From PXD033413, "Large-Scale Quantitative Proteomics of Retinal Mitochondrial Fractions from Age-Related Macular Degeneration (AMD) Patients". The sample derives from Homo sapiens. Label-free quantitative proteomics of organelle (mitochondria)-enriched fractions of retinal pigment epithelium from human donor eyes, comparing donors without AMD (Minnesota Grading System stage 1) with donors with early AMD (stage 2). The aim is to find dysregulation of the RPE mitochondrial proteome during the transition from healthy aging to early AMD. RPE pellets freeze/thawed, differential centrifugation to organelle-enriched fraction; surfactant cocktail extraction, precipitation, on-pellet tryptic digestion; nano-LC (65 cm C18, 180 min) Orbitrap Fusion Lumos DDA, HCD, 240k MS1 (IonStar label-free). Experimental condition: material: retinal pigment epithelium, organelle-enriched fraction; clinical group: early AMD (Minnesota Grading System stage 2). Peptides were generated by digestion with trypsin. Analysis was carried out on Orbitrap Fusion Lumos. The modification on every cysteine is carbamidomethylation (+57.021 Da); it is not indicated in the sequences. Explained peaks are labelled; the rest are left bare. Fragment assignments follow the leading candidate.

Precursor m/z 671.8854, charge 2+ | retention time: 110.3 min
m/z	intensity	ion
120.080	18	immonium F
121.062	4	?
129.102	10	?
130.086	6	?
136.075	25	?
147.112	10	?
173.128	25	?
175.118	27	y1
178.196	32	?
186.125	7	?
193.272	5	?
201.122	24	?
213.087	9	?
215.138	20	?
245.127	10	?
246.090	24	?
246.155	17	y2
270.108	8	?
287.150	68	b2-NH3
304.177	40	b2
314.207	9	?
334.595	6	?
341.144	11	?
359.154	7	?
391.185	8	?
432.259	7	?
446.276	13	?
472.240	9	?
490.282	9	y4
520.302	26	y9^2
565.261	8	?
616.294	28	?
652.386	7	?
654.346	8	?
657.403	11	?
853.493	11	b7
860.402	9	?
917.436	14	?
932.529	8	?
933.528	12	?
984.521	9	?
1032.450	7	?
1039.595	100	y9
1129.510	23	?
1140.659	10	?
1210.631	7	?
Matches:
1. FRPPLLEMLAR [almost certain]
Mods: none | Calculated mass: 1341.7591 Da | Matched intensity: 41% | Bonds covered: 4 of 10 | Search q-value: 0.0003 | Source protein: WD repeat-containing protein 7 (WDR7, Q9Y4E6) | Residues: 1004-1014 | Organism: Homo sapiens | Neutral mass: 1341.756 Da